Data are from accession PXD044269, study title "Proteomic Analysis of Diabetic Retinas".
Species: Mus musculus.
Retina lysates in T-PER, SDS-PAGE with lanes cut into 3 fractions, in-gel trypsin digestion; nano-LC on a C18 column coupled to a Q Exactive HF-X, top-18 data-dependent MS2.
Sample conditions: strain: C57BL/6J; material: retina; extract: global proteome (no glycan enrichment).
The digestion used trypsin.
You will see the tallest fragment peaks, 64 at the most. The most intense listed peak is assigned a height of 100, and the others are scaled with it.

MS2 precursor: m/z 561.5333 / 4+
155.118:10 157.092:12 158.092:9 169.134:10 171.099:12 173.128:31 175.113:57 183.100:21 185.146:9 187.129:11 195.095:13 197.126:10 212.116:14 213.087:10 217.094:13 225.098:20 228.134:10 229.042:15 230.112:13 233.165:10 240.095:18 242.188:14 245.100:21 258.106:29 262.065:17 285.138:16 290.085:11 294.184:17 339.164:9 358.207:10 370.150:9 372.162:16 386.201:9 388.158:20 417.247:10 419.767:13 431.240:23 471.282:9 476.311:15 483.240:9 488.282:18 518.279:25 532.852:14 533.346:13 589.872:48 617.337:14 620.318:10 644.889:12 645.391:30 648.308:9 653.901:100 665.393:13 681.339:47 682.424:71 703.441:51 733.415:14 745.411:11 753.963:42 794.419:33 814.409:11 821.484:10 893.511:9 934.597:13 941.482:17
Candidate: LKTQPTDEEM(ox)LFIYSHFK (probable, 90%)
PTMs: oxidation on M10
Monoisotopic mass: 2242.0980 Da
Precursor error: +2.7 ppm
Organism: Mus musculus
Order not shown by the fragments: L1-K2, T3-L11, F17-K18
Peaks accounted for: 681.339 (y5), 794.419 (y6), 518.279 (y4), 431.240 (y3), 941.482 (y7), 294.184 (y2), 242.188 (b2)